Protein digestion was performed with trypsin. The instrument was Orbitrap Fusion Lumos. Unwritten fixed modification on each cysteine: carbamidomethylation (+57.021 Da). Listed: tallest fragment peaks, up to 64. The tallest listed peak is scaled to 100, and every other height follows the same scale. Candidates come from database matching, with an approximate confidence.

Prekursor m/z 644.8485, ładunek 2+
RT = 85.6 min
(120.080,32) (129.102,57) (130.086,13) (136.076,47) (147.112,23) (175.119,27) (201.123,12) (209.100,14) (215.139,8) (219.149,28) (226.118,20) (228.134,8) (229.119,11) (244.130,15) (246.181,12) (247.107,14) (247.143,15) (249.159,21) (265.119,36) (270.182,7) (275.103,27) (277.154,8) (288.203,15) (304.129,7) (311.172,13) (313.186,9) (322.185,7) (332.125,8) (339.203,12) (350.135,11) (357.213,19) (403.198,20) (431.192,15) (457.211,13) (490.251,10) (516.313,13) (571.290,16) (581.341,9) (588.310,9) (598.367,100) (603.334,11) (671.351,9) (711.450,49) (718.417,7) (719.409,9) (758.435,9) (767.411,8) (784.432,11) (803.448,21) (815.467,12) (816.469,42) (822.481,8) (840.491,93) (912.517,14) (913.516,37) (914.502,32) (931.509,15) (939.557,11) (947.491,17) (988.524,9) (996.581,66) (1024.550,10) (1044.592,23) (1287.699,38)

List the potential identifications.
EYGVELPVNLR
How sure: very strong

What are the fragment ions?
Y immonium 136.076 | y1 175.119 | a2 265.119 | b2-H2O 275.103 | y2 288.203 | internal PVN 311.172 | b3-H2O 332.125 | b3 350.135 | b4-H2O 431.192 | y5-NH3 581.341 | y5 598.367 | y6 711.450 | y7-H2O 822.481 | y7 840.491 | y8 939.557 | y9 996.581

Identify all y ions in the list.
y1, y2, y5, y6, y7, y8 and y9.

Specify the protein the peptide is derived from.
Peptidase M20 dimerisation domain-containing protein (g.20345, A0A1B6FBB2, Cuerna arida), residues 91 to 101.

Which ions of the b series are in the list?
b3.